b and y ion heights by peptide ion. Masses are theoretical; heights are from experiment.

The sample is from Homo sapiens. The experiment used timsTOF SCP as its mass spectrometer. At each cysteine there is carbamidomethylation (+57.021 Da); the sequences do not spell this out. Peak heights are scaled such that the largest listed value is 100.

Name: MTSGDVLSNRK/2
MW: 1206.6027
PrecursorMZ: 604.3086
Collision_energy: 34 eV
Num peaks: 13
377.149 54 b(4)
417.257 53 y(3)
492.176 39 b(5)
504.289 100 y(4)
591.244 42 b(6)
617.373 87 y(5)
704.328 38 b(7)
716.441 71 y(6)
791.360 38 b(8)
831.468 46 y(7)
888.490 31 y(8)
975.522 76 y(9)
1076.569 49 y(10)

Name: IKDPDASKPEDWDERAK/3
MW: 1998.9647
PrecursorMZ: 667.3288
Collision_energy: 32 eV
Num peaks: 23
242.186 36 b(2)
357.213 75 b(3)
374.251 61 y(3)
428.232 37 b(8)^2
503.294 63 y(4)
524.738 13 y(8)^2
569.293 13 b(5)
573.265 71 y(9)^2
618.321 26 y(5)
637.312 54 y(10)^2
640.330 32 b(6)
716.347 38 y(12)^2
749.346 19 b(13)^2
773.860 87 y(13)^2
804.400 10 y(6)
813.868 46 b(14)^2
822.387 100 y(14)^2
855.457 28 b(8)
879.900 43 y(15)^2
919.427 25 y(7)
927.437 40 b(16)^2
943.948 41 y(16)^2
1145.522 44 y(9)

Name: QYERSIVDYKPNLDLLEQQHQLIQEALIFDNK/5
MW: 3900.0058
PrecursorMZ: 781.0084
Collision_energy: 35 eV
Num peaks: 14
261.156 65 y(2)
289.140 7 b(4)^2
375.213 66 y(6)^2
376.183 62 y(3)
389.198 100 b(6)^2
438.732 35 b(7)^2
523.251 100 y(4)
636.335 58 y(5)
749.419 47 y(6)
777.389 63 b(6)
820.456 46 y(7)
917.970 87 b(15)^2
949.499 55 y(8)
991.484 33 b(8)

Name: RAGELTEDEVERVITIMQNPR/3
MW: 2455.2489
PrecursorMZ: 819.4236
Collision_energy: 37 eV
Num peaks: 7
414.210 77 b(4)
628.341 64 b(6)
757.384 77 b(7)
792.930 100 y(13)^2
850.443 94 y(14)^2
859.445 60 y(7)
872.411 57 b(8)

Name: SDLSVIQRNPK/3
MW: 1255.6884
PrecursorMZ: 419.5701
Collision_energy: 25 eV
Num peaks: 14
316.150 4 b(3)
321.688 50 y(5)^2
358.208 25 y(3)
378.230 50 y(6)^2
427.764 32 y(7)^2
471.280 100 y(8)^2
514.310 42 y(4)
527.822 60 y(9)^2
585.336 58 y(10)^2
642.368 25 y(5)
743.393 40 b(7)
755.452 41 y(6)
854.521 27 y(7)
941.553 22 y(8)

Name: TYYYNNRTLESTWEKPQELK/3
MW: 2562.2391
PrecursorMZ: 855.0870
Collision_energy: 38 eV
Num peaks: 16
260.197 43 y(2)
265.118 66 b(2)
428.182 71 b(3)
579.811 100 y(9)^2
614.351 68 y(5)
623.327 60 y(10)^2
659.807 59 b(10)^2
703.323 67 b(11)^2
742.446 39 y(6)
871.488 60 y(7)
911.408 81 b(14)^2
1057.568 34 y(8)
1068.540 68 y(17)^2
1150.071 43 y(18)^2
1152.532 61 b(18)^2
1158.615 33 y(9)

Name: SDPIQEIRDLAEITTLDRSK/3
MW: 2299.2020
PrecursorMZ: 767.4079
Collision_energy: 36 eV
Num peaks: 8
541.262 92 b(5)
619.822 77 b(11)^2
670.304 65 b(6)
684.344 100 b(12)^2
719.405 72 y(6)
820.452 83 y(7)
933.536 45 y(8)
1167.600 58 b(10)

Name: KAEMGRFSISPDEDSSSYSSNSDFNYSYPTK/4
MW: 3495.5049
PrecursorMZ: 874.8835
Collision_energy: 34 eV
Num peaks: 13
345.213 100 y(3)
508.277 80 y(4)
510.768 56 b(9)^2
595.309 56 y(5)
660.324 54 b(12)^2
724.846 74 b(13)^2
758.372 24 y(6)
782.359 53 b(14)^2
869.391 86 b(16)^2
1019.483 21 y(8)
1037.955 21 b(19)^2
1134.510 5 y(9)
1221.542 14 y(10)

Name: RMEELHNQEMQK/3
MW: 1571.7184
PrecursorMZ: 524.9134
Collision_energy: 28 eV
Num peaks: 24
288.149 29 b(2)
389.182 31 y(6)^2
398.692 100 b(6)^2
406.212 31 y(3)
417.191 24 b(3)
455.714 28 b(7)^2
457.711 32 y(7)^2
514.253 33 y(8)^2
519.743 43 b(8)^2
535.254 23 y(4)
546.234 57 b(4)
578.774 25 y(9)^2
584.264 82 b(9)^2
643.296 28 y(10)^2
649.784 43 b(10)^2
659.318 60 b(5)
663.313 33 y(5)
708.816 26 y(11)^2
713.814 41 b(11)^2
777.356 24 y(6)
796.377 25 b(6)
910.420 25 b(7)
1038.479 11 b(8)
1298.562 14 b(10)

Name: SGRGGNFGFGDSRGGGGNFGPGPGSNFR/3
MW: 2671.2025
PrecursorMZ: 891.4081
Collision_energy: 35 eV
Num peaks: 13
415.205 51 b(5)
575.275 73 y(11)^2
810.885 71 y(17)^2
880.406 72 b(9)
888.432 34 y(9)
892.896 100 b(19)^2
921.407 58 b(20)^2
969.933 80 b(21)^2
1052.454 77 b(11)
1072.488 61 y(22)^2
1263.587 38 y(13)
1264.582 7 y(26)^2
1533.731 29 y(16)